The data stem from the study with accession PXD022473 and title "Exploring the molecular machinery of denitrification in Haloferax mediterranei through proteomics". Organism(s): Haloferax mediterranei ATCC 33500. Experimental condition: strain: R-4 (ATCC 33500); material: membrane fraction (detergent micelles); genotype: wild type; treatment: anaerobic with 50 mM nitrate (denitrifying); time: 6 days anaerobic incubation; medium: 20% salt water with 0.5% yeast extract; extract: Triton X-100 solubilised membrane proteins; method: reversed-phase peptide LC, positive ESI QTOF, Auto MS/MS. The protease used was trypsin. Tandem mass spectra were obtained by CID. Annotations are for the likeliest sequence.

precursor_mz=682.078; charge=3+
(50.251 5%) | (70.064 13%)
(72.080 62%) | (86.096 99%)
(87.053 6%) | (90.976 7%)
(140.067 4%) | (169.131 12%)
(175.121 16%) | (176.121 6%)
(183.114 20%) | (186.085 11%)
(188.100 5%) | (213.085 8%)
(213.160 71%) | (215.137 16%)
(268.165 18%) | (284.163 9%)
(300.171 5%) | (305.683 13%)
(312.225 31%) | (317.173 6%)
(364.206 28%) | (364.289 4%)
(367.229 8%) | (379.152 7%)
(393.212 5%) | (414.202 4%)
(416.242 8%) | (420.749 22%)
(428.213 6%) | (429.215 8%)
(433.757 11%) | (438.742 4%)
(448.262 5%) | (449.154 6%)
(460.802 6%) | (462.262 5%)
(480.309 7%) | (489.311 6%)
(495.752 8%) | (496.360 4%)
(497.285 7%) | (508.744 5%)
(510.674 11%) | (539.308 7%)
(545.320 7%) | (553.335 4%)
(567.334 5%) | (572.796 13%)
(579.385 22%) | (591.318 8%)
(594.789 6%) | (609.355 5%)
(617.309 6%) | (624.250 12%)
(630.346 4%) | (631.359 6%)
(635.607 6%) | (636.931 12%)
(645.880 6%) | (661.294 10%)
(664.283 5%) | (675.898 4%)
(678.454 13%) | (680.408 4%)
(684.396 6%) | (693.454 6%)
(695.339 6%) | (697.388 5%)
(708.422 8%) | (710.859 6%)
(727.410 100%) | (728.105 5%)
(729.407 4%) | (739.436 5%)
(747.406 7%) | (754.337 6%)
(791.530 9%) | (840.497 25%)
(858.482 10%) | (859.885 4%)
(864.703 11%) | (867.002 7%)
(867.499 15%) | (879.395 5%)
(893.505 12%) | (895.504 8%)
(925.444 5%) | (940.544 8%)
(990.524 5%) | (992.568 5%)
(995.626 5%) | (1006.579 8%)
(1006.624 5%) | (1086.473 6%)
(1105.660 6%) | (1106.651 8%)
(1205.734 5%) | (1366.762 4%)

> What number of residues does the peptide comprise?
Length: 19 residues.

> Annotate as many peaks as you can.
727.410,y6
86.096,immonium L/I
213.160,b2
72.080,immonium V
312.225,b3
364.206,y6++
840.497,y7
420.749,y7++
579.385,b6
268.165,internal-PVA
175.121,y1
70.064,immonium P
678.454,b7
858.482,y16-NH3++
791.530,b8
213.085,internal-PD
1106.651,y10-H2O
867.002,y16++
428.213,internal-LEGQ
1105.660,b11
630.346,y5
1366.762,y12

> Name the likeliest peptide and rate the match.
VLVPVAVLEGQVIPDQVIR - very strong, 99%

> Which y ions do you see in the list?
y1, y5, y6, y7, y12 and y16.

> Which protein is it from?
Universal stress protein (HFX_6158, I3RAM2), residues 9 to 27.

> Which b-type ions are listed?
b2, b3, b6, b7, b8 and b11.

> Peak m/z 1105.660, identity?
The ion b11 accounts for m/z 1105.660: the first 11 residues (VLVPVAVLEGQ), charge 1+.